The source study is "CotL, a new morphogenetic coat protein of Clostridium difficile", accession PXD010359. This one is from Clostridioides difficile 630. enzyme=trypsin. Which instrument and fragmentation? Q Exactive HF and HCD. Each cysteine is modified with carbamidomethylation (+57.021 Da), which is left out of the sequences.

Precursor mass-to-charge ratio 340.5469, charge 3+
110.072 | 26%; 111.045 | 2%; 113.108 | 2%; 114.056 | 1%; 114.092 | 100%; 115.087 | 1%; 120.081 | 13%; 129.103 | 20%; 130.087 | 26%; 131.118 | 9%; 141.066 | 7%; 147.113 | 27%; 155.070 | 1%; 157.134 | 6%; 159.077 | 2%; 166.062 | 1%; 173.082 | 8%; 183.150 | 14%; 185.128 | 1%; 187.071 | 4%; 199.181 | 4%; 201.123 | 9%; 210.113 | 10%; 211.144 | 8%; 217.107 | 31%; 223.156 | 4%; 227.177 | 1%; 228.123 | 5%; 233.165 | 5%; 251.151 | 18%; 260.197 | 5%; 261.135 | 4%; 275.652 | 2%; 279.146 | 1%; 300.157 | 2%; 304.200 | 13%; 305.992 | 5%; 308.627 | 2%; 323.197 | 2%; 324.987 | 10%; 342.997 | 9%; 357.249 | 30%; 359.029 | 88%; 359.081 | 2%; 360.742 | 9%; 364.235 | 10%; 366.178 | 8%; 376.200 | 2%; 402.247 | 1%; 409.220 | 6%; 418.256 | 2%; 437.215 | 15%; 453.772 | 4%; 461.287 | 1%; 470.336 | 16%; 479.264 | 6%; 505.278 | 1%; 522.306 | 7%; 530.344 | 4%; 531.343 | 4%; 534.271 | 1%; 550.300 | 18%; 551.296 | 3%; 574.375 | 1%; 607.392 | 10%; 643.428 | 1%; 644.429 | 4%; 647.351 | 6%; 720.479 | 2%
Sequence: IADIHLPIK
Conf.: firm, 99%
Precursor error: +1.3 ppm
Matched intensity: 39%
Bonds covered: 8 of 8
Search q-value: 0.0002
Order taken from the database: none
Peak identities: imm. H at 110.072 | y1-H2O at 129.103 | y1-NH3 at 130.087 | y1 at 147.113 | a2 at 157.134 | b2 at 185.128 | y2 at 260.197 | b5^2 at 275.652 | b3 at 300.157 | y5^2 at 304.200 | y3 at 357.249 | y6^2 at 360.742 | int(IHL) at 364.235 | int(DIH) at 366.178 | y7^2 at 418.256 | int(ADIH) at 437.215 | y8^2 at 453.772 | int(IHLP) at 461.287 | y4 at 470.336 | int(DIHL) at 479.264 | a5 at 522.306 | b5 at 550.300 | y5 at 607.392 | y6 at 720.479